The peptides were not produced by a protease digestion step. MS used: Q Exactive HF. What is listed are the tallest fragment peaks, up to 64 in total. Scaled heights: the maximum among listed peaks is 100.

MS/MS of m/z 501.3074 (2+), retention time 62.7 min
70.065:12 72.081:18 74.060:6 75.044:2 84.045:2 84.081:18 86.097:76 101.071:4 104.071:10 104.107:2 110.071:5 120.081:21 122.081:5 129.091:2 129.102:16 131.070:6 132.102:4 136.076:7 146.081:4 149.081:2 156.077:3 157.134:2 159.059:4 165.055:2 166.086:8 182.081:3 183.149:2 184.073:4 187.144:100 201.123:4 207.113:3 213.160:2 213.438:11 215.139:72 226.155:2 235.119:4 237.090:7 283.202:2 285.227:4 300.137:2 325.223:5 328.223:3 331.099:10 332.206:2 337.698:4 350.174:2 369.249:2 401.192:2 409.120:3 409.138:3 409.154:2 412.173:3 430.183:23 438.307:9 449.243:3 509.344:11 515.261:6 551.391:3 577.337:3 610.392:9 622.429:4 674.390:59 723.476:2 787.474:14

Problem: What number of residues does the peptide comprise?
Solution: Residue count: 9.

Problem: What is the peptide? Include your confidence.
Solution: TIIPKVLAM[Oxidation]
Conf.: 0.99

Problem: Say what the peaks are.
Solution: y_2 237.09, y_3 350.17, y_4 449.24, y_5 577.34, y_6 674.39, y_6²⁺ 337.70, y_7 787.47, b_2 215.14, b_3 328.22, y_6-CH4SO 610.39, y_7-CH4SO 723.48, a_1 74.06, a_2 187.14, int. VL 213.16, int. PK 226.16, int. PKV 325.22, int. IPKV 438.31, int. PKVLA 509.34, imm P 70.07, imm V 72.08, imm K-NH3 84.08, imm L/I 86.10

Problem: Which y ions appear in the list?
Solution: y2, y3, y4, y5, y6 and y7.

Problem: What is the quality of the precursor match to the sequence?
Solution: Theory gives m/z 501.3068; the error is then +1.2 ppm.